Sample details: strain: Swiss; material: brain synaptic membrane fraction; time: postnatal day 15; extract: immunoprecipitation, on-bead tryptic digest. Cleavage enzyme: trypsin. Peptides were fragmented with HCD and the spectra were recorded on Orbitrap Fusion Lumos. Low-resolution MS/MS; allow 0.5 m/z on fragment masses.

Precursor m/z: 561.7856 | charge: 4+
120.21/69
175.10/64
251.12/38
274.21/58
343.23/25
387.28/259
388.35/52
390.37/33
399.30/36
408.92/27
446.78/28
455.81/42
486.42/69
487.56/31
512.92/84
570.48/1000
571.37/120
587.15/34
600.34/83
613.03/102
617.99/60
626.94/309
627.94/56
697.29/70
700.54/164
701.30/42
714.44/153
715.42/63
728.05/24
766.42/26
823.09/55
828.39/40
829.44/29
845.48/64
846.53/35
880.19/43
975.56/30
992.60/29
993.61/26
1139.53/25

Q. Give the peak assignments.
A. 175.10 (y1) | 274.21 (y2) | 387.28 (y3) | 486.42 (y4) | 600.34 (y5) | 714.44 (y6) | 845.48 (y7) | 992.60 (y8) | 399.30 (b7²⁺) | 455.81 (b8²⁺) | 512.92 (b9²⁺) | 1139.53 (b10) | 570.48 (b10²⁺) | 626.94 (b11²⁺) | 700.54 (b12²⁺) | 823.09 (b14²⁺) | 880.19 (b15²⁺) | 828.39 (y7-NH3) | 975.56 (y8-NH3) | 120.21 (F immonium) | 388.35 (y3 13C) | 487.56 (y4 13C) | 846.53 (y7 13C)

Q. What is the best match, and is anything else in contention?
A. ESRDHATLNDIFMNNVIVR
Certainty: confident

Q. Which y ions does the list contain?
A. y1, y2, y3, y4, y5, y6, y7 and y8.

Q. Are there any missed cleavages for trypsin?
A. The chain stayed uncut after R3, which makes 1.

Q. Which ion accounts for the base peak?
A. At m/z 570.48 the ion is b10²⁺, which denotes the first 10 residues (ESRDHATLND), charge 2+.

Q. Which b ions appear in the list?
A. b7, b8, b9, b10, b11, b12, b14 and b15.